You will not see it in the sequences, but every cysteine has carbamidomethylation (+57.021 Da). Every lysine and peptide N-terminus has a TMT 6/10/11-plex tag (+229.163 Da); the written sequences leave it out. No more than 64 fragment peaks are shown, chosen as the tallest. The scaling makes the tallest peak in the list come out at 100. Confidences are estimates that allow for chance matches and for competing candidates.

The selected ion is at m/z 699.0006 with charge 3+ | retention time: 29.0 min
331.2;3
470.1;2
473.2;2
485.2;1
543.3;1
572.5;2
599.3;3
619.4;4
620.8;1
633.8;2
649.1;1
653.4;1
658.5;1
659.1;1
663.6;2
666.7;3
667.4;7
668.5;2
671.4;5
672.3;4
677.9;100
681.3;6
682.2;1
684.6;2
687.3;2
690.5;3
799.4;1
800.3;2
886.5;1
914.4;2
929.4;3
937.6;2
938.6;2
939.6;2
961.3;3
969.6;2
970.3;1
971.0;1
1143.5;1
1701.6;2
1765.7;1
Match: GAGQQQSQEMM(+15.99)EVDRR
Chance of being right: 0.45
Alternatives: GAGQQQSQEM(+15.99)MEVDRR (confidence 0.45)
Protein match: Protein phosphatase 1 regulatory subunit 7 (Ppp1r7, Q3UM45)
Location: 6-21
Protein's organism: Mus musculus
Peaks accounted for (best match):
331.2,y2
572.5,b9++
671.4,b5
961.3,b15++

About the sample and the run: Sample: Mus musculus. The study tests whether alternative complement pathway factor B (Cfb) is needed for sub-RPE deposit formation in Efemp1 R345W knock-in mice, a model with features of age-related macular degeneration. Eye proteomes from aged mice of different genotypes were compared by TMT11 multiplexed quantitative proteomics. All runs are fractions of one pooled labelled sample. For digestion, trypsin was used. Spectra were acquired by CID fragmentation; the instrument was Orbitrap Fusion Lumos. Low-resolution MS/MS; allow 0.5 m/z on fragment masses.